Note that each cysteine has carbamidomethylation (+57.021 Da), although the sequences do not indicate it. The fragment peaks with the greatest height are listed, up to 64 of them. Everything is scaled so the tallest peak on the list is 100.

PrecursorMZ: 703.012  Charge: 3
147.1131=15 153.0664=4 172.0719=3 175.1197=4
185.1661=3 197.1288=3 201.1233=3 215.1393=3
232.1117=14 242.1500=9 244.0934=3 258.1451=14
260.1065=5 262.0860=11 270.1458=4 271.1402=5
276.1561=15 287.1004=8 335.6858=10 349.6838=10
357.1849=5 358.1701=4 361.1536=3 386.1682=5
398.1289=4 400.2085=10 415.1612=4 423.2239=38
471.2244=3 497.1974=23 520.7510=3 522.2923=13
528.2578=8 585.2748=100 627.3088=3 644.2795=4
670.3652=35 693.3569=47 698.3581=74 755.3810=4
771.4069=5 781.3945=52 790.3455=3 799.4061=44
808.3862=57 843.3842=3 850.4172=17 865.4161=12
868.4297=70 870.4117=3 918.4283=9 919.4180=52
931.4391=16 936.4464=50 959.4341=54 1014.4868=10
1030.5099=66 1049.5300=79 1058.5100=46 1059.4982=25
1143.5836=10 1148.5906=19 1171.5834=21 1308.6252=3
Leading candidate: RAEGGGGITCVLQDGNVFEK
How sure: 0.99
Runners-up: none close
Modifications: only the fixed ones; Molecular formula: C88H143N27O31S; Cleavages seen: 15 of 19; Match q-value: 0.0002; Protein match: coproporphyrinogen oxidase (BJF96_g1242, A0A2J8FTW5); Residues: 142-161; Measured neutral mass: 2106.014 Da; Order not fixed by the main ion series: R1-E3, G15-N16
Matched peaks:
147.1131: y1
172.0719: internal-GN
197.1288: internal-IT-H2O
215.1393: internal-IT
232.1117: internal-CV-CO
242.1500: internal-LQ
244.0934: internal-QD
258.1451: y2-H2O
260.1065: internal-CV
262.0860: internal-TC
271.1402: internal-GNV
276.1561: y2
287.1004: internal-DGN
349.6838: b8++
357.1849: b3
361.1536: internal-TCV
386.1682: internal-DGNV
400.2085: b9++
423.2239: y3
471.2244: b5
520.7510: b11-H2O++
522.2923: y4
528.2578: b6
585.2748: b7
670.3652: a8
693.3569: y6
698.3581: b8
771.4069: a9
781.3945: b9-H2O
799.4061: b9
808.3862: y7
918.4283: y8-H2O
919.4180: y8-NH3
931.4391: y18-H2O++
936.4464: y8
959.4341: b10
1030.5099: a11
1049.5300: y9
1058.5100: b11
1148.5906: y10
1171.5834: b12
1308.6252: y11

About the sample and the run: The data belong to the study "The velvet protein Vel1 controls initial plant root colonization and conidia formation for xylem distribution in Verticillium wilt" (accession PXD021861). The sample comes from Verticillium dahliae JR2. Recorded for this sample: strain: JR2; material: mycelium; medium: potato dextrose medium; time: 72 h growth; extract: GFP-Trap affinity pull-down. Protease for the digest: trypsin. Spectrometer: Q Exactive HF. Note that fragments of known charge are reported as if singly charged.